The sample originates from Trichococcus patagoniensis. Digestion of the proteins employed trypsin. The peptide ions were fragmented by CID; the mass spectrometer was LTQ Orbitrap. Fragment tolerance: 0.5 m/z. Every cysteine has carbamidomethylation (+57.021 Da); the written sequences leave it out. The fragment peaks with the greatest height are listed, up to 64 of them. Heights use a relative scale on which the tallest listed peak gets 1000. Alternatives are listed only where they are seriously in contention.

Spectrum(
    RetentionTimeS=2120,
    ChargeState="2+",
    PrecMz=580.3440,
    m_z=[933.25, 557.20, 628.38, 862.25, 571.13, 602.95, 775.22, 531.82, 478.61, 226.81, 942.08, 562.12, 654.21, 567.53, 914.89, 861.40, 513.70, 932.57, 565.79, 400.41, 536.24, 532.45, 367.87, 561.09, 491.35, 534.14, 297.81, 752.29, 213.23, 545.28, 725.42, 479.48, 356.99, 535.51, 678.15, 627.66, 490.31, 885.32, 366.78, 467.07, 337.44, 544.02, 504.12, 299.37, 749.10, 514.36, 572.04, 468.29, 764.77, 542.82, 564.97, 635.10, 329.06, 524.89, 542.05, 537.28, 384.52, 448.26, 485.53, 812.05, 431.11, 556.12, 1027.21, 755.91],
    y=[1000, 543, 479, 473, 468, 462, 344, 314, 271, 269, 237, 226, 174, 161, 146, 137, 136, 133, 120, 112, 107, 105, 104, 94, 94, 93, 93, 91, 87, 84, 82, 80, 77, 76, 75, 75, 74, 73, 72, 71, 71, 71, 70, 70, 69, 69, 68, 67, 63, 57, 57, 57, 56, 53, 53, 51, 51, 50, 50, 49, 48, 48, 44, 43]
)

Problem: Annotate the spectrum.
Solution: 557.20 = y5; 628.38 = y6 +A; 775.22 = y7 +F; 862.25 = y8 +S; 933.25 = y9 +A; 467.07 = y9^2; 226.81 = b2 +LL; 297.81 = b3 +A; 531.82 = b5 +SF; 602.95 = b6 +A; 942.08 = b9 +PIE; 329.06 = y3-H2O; 356.99 = a4; 504.12 = a5; 571.13 = p-H2O^2

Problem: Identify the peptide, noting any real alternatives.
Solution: LLASFAPIEKA - 99%

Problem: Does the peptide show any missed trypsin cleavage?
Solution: Yes; the enzyme missed 1, after K10.

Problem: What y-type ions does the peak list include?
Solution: y5, y6, y7, y8 and y9.